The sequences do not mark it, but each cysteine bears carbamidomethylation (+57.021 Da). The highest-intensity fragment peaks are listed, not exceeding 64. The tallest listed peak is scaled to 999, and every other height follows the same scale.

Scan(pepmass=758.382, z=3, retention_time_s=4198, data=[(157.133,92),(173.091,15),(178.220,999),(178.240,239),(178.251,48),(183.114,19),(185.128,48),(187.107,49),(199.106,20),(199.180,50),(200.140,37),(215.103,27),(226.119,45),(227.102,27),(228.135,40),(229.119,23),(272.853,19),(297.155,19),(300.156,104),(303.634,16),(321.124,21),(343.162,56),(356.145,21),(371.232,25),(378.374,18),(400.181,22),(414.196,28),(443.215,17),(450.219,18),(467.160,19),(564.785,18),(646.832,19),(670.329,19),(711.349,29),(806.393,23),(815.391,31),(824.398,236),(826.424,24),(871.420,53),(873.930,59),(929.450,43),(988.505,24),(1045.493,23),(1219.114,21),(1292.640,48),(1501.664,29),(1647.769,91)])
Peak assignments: 450.219: y4, 1292.640: y11, 646.832: y11^2+, 711.349: y12^2+, 1647.769: y14, 824.398: y14^2+, 873.930: y15^2+, 185.128: b2, 300.156: b3, 173.091: y3-18^2+, 815.391: y14-18^2+, 929.450: y16-17^2+, 157.133: a2, 343.162: internal DVQ, 356.145: internal PEE
Proposed sequence: AIDVQVPEEPSRPEIYSSEK
Reliability: 90%
PTMs: none | Share of listed intensity explained: 31% | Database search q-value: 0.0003 | Order not shown by the fragments: A1-I2, V4-Q5, P7-E8, P10-Y16, S17-K20

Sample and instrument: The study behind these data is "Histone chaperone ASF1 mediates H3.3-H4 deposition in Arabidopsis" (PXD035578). The sample material stems from Arabidopsis thaliana. Sample conditions: strain: Col-0; method: IP-MS, 140 min gradient, Orbitrap. The enzyme used for digestion was trypsin. The experiment used HCD for fragmentation.